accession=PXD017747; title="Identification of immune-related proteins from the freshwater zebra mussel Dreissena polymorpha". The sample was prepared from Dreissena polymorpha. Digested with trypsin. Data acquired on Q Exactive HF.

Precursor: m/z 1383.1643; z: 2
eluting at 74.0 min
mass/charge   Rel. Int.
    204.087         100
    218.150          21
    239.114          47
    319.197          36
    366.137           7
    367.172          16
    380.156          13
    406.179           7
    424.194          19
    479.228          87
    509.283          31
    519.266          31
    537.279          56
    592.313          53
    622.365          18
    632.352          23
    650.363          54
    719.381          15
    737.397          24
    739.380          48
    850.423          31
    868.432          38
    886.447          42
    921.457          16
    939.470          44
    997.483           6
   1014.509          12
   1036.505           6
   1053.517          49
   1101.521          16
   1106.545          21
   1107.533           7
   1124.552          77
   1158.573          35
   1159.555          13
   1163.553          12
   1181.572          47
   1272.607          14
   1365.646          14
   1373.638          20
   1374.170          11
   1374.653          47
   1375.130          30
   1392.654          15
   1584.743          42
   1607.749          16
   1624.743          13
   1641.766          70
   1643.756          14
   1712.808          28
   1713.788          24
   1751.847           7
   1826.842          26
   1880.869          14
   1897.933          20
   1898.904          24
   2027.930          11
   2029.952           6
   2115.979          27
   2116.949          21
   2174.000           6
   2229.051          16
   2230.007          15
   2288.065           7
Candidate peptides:
1) HTGAGILSMANAGPNTNGSQFFLC[Carbamidomethyl]TAK, 99%
Mods: carbamidomethylation on C24
Calculated monoisotopic mass: 2764.3061 Da
Matched intensity: 80%
Cleavages seen: 21 of 26
Observed mass: 2764.314 Da
Fragment ions: y2+ = 218.150, b2+ = 239.114, y3+ = 319.197, b4+ = 367.172, b5-H2O+ = 406.179, b5+ = 424.194, y4+ = 479.228, a6+ = 509.283, b6-H2O+ = 519.266, b6+ = 537.279, y5+ = 592.313, a7+ = 622.365, b7-H2O+ = 632.352, b7+ = 650.363, b8-H2O+ = 719.381, b8+ = 737.397, y6+ = 739.380, b9-H2O+ = 850.423, b9+ = 868.432, y7+ = 886.447, b10-H2O+ = 921.457, b10+ = 939.470, y8-NH3+ = 997.483, y8+ = 1014.509, b11+ = 1053.517, b12-H2O+ = 1106.545, b12-NH3+ = 1107.533, b12+ = 1124.552, y10+ = 1158.573, b13-H2O+ = 1163.553, b13+ = 1181.572, y11+ = 1272.607, y12+ = 1373.638, precursor-H2O++ = 1374.170, precursor-NH3++ = 1374.653, b15+ = 1392.654, y14+ = 1584.743, b17+ = 1607.749, y15-NH3+ = 1624.743, y15+ = 1641.766, y16+ = 1712.808, y17+ = 1826.842, y18-NH3+ = 1880.869, y20+ = 2115.979, b22+ = 2174.000, y21+ = 2229.051